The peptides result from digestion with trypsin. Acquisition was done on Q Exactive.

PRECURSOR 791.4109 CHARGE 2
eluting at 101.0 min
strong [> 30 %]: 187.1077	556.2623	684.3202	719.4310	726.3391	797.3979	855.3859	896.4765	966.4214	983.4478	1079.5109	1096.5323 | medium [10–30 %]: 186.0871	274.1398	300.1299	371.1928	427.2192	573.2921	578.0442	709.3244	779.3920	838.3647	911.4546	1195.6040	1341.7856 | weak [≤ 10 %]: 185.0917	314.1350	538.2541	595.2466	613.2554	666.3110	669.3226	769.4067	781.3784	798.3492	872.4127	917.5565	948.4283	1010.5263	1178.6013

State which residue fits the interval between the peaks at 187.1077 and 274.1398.
Spacing 87.0321 -> serine (S), residue mass 87.0320.

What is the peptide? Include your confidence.
NANPSELEQIVLSPA, probability 99%

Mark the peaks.
y2 = 187.1077; y3 = 274.1398; b2 = 186.0871; b3 = 300.1299; b6 = 613.2554; b7 = 726.3391; b8 = 855.3859; b9 = 983.4478; b10 = 1096.5323; b11 = 1195.6040; b6-H2O = 595.2466; b7-NH3 = 709.3244; b8-NH3 = 838.3647; b9-NH3 = 966.4214; b10-NH3 = 1079.5109; int(PS) = 185.0917; int(PSE) = 314.1350; int(LEQ) = 371.1928; int(PSEL) = 427.2192; int(PSELE) = 556.2623; int(PSELEQ) = 684.3202

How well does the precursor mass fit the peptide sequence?
With a calculated m/z of 791.4096, the error comes to +1.7 ppm.